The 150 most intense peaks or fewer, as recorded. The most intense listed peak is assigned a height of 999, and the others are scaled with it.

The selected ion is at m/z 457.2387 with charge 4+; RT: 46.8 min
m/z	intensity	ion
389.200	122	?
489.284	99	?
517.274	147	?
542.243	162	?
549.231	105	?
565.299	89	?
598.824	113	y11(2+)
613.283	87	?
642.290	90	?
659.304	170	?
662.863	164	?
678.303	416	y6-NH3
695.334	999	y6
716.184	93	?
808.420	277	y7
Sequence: WAMLGAAGFIIPEALNK + an aluminium ion in place of three protons (+23.958 Da) (site open)
Confidence: possible
Precursor neutral mass: 1824.926 Da

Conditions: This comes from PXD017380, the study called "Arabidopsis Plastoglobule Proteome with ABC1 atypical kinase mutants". Sample from Arabidopsis thaliana. The sample: strain: Col-0; time: 2.5 weeks growth; medium: soil, 16 hour photoperiod. Protease used: trypsin. The measurements were made on Q Exactive.